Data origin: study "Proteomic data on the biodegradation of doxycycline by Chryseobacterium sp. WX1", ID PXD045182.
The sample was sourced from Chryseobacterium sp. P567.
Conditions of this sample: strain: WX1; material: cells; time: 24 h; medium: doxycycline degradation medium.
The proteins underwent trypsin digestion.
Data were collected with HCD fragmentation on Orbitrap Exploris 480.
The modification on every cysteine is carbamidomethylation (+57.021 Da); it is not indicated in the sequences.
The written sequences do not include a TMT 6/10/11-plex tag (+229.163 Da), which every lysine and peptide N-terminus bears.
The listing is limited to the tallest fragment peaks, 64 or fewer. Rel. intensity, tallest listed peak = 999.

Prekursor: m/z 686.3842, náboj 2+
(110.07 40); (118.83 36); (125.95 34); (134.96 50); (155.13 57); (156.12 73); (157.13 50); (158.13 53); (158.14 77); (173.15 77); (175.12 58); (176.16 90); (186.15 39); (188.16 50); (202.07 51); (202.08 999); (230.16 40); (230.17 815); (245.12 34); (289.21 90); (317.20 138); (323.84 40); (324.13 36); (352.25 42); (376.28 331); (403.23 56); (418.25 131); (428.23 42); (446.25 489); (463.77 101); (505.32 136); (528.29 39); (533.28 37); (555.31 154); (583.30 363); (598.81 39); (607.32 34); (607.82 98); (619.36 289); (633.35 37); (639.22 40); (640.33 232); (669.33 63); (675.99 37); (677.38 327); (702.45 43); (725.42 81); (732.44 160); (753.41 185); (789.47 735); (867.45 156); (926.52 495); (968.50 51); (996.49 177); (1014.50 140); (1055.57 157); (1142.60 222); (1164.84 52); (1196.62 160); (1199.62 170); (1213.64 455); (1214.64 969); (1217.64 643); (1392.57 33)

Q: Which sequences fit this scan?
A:
1. SEHGLNEK	99%

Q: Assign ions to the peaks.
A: imm(H) (110.07); tag ion (230.17); a1 (289.21); b1 (317.20); int. EHG (324.13); y1 (376.28); a2 (418.25); b2-H2O (428.23); b2 (446.25); y6 2+ (463.77); y2 (505.32); y7 2+ (528.29); a3 (555.31); b3 (583.30); y3 (619.36); b4 (640.33); precursor-H2O 2+ (677.38); a5 (725.42); y4 (732.44); b5 (753.41); y5 (789.47); b6 (867.45); y6 (926.52); a7 (968.50); b7 (996.49); y7 (1055.57)

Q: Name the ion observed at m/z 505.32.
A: You are looking at y2 at m/z 505.32, which corresponds to the last 2 residues (EK), charge 1+.

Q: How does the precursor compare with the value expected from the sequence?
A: Calc. m/z 686.3853, error -1.5 ppm.

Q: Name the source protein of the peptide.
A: Lipid-A-disaccharide synthase (EU348_02065, A0A411DI20, Chryseobacterium indologenes), residues 179 to 186.

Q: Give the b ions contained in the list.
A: b1, b2, b3, b4, b5, b6 and b7.